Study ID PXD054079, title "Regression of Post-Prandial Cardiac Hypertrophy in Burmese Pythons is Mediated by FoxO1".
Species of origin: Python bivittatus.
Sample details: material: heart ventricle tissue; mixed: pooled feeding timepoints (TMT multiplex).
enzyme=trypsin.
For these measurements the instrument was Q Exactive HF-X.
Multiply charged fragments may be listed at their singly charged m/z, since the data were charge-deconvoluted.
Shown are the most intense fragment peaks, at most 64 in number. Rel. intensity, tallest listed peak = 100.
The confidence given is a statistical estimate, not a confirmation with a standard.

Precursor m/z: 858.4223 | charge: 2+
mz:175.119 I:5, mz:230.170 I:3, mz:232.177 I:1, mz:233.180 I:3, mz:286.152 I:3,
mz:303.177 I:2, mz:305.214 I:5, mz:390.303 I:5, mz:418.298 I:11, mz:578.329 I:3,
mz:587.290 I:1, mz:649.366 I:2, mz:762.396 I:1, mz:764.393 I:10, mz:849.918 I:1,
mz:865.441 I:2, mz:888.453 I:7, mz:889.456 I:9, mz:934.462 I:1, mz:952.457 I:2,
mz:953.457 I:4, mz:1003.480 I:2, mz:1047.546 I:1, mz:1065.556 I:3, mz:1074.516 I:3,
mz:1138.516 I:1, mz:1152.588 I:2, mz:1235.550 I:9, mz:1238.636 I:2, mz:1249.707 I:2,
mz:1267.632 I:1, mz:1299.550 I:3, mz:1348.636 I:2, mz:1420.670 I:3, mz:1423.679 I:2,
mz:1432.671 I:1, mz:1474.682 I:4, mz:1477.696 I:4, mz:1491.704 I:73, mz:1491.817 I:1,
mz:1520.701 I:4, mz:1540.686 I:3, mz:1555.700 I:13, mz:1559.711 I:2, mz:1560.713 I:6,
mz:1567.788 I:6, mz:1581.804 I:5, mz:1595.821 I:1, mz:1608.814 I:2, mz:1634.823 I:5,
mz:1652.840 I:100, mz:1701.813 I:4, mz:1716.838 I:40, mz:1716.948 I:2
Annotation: 418.298: b1; 764.393: b4; 888.453: y8-CH4SO; 175.119: y1; 305.214: intact tag; 390.303: a1; 578.329: b2; 1074.516: y10-CH4SO; 286.152: y2-NH3; 1065.556: b7; 1003.480: y9-CH4SO; 649.366: b3; 865.441: b5; 1152.588: b8; 303.177: y2; 587.290: y5-CH4SO; 1047.546: b7-H2O; 934.462: b6-H2O; 1138.516: y10
Ranking:
1. [TMTpro]-LC[Carbamidomethyl]ADTSLSNM[Oxidation]QR 0.90
Modifications: a TMTpro tag on the N-terminus, carbamidomethylation on C2 and oxidation on M10 | Calculated mass: 1714.8303 Da | Precursor error: -0.1 ppm | Intensity explained: 17% | Precursor neutral mass: 1714.830 Da | Residues the ladder does not order: S6-L7, N9-M10